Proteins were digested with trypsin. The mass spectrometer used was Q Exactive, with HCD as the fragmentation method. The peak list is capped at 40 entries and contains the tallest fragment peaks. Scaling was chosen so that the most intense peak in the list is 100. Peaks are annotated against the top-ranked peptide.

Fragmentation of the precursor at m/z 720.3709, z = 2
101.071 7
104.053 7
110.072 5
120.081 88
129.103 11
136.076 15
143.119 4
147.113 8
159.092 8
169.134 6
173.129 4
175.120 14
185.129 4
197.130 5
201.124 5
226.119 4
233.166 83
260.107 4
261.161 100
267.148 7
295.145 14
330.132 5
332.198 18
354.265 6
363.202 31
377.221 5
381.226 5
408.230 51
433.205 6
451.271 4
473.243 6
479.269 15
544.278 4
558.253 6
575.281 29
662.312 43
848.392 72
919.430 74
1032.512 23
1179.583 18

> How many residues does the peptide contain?
It contains 12 residues.

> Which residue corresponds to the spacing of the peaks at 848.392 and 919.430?
A residue mass of 71.037, that of alanine (A), matches the observed gap of 71.038.

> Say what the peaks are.
175.12 [y1] | 363.20 [y3] | 575.28 [y5] | 662.31 [y6] | 848.39 [y7] | 919.43 [y8] | 1032.51 [y9] | 1179.58 [y10] | 261.16 [b2] | 408.23 [b3] | 558.25 [y5-17] | 233.17 [a2] | 185.13 [int(IA)] | 267.15 [int(FF-28)] | 295.15 [int(FF)] | 332.20 [int(FIA)] | 479.27 [int(FFIA)] | 120.08 [imm F] | 159.09 [imm W]

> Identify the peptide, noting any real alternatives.
IFFIAWSPDTSR (confident, 99%)

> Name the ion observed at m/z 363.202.
The signal at m/z 363.202 is annotated y3: the last 3 residues (TSR), charge 1+.

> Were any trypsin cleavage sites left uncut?
No site was missed.

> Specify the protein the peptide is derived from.
Actin-depolymerizing factor 8 (ADF8, Q570Y6, Arabidopsis thaliana), residues 85 to 96; it is shared, with other genes numbering 6.

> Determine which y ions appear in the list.
y1, y3, y5, y6, y7, y8, y9 and y10.